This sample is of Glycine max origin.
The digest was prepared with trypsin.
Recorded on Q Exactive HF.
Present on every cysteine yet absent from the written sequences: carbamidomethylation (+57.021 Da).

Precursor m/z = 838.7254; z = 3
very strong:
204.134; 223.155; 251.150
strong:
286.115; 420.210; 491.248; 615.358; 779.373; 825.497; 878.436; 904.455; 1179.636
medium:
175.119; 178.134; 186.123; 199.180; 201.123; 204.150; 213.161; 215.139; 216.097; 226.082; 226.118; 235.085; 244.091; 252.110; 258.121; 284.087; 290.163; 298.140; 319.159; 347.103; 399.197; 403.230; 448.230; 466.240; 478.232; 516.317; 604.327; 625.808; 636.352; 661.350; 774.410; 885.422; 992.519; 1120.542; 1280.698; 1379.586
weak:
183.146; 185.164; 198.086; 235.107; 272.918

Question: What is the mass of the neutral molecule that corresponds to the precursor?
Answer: Subtract 1.00728 from the m/z and multiply the result by 3: 2513.154 Da.

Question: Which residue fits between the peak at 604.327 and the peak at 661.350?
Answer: The distance between the peaks is 57.023, which fits the residue mass of glycine (G), 57.021.

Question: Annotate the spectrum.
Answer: 204.134 is y(2), 319.159 is y(3), 420.210 is y(4), 491.248 is y(5), 604.327 is y(6), 661.350 is y(7), 904.455 is y(9), 1379.586 is y(13), 251.150 is b(2), 466.240 is b(4), 290.163 is b(5)^2+, 636.352 is b(6), 625.808 is b(11)^2+, 186.123 is y(2)-18, 448.230 is b(4)-18, 223.155 is a(2), 198.086 is internal SQ-18, 201.123 is internal LS, 216.097 is internal SQ, 252.110 is internal NH

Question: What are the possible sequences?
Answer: HLSQIGTFNHDMNDGWGLATDGK
Probability correct: 0.90

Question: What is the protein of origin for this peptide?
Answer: Glutamine cyclotransferase (LOC100812294, K7LDM2), residues 143 to 165.

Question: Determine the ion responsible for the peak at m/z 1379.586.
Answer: That's y(13) at m/z 1379.586, in other words the last 13 residues (DMNDGWGLATDGK), charge 1+.